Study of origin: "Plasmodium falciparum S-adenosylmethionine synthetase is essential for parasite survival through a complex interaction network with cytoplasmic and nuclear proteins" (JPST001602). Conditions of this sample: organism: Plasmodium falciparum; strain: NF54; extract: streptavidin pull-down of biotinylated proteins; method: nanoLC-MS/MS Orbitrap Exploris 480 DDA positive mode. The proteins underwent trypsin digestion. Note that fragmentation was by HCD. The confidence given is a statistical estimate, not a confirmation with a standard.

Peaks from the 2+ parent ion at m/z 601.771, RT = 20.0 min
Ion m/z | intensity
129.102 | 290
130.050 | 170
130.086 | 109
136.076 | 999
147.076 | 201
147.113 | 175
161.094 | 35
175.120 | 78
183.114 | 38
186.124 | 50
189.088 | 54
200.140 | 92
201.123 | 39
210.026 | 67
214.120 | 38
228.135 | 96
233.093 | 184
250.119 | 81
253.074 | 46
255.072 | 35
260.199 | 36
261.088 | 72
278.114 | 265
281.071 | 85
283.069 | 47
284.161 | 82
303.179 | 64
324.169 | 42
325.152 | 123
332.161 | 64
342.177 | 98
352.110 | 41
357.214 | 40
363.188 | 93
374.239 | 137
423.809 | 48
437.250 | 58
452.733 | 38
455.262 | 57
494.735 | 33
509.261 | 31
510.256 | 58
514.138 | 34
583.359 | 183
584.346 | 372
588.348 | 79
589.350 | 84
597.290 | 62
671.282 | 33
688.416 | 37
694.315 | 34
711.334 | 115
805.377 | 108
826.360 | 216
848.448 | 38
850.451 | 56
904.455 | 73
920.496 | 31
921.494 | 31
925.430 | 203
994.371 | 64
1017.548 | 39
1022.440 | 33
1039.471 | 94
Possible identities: {"YNVDNSFSEK": "99%"}
PTMs: none | Chemical formula: C52H75N13O20 | Explained intensity: 46% | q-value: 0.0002 | Order not fixed by the main ion series: S8-E9
Fragment matches:
147.113,y1
363.188,y3
510.256,y4
597.290,y5
711.334,y6
826.360,y7
925.430,y8
1039.471,y9
278.114,b2
129.102,y1-H2O
130.086,y1-NH3
694.315,y6-NH3
1022.440,y9-NH3
261.088,b2-NH3
250.119,a2
186.124,int. NV-CO
214.120,int. NV
136.076,immonium Y